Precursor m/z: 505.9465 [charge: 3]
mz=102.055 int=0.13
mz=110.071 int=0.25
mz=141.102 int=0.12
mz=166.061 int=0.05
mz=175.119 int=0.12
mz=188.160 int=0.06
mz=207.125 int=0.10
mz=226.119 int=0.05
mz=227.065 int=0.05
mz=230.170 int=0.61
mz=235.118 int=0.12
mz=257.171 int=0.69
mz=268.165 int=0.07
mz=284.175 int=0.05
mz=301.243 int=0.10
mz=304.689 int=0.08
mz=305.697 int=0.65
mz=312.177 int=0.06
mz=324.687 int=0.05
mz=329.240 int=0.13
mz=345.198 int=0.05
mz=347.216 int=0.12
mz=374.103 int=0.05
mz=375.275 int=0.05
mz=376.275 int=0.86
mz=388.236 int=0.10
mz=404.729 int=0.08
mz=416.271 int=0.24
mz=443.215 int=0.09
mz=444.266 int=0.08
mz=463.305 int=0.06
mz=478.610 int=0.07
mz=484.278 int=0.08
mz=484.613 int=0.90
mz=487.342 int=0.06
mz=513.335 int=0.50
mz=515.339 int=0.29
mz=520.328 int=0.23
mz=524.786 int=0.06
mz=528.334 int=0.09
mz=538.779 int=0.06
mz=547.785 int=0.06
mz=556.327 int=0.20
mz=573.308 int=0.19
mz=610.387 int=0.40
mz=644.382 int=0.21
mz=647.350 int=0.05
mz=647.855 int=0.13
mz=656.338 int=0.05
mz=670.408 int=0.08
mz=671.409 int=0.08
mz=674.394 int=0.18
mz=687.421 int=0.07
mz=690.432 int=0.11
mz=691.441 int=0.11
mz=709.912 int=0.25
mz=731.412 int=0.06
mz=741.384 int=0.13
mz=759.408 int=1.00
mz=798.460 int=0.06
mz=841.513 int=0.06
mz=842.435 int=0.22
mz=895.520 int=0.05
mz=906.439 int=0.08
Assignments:
ion	m/z
y1 +K(+229.16)	376.28
y2 +H	513.34
y2^2	257.17
y3 +P	610.39
y3^2	305.70
b1 +(+229.16)-V	329.24
b2 +S	416.27
b3 +V	515.34
b4 +E	644.38
b5 +D	759.41
b6 +M(+15.99)	906.44
a1	301.24
a3	487.34
a5	731.41
parent-CH4SO^3	484.61
internal PH-CO	207.13
internal PH	235.12
Imm-E	102.06
Imm-H	110.07
tag ion	230.17
Best hit: (+229.16)-VSVEDM(+15.99)PHK(+229.16), almost certain
Modified residues: a TMT 6/10/11-plex tag on the N-terminus, oxidation on M6 and a TMT 6/10/11-plex tag on K9; Formula: C60[13C]8H112N14[15N]2O20S; Calculated monoisotopic mass: 1514.8169 Da; Backbone bonds with an ion: 8 of 8; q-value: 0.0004; Protein's organism: Gallus gallus; Precursor neutral mass: 1514.818 Da; Residues the ladder does not order: none
Looks chimeric with: (+229.16)-DVETTGQIMHR/3 at m/z 505.93, with y1 175.12, y2 312.18, y3 443.22, b2 444.27, b3 573.31, y6 741.38, y7 842.44

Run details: This sample is of Gallus gallus origin. The sample: strain: specific-pathogen-free chicken; material: bursa of Fabricius; fraction: 5. Digestion protease: trypsin. Fragmentation: HCD; instrument: Q Exactive Plus.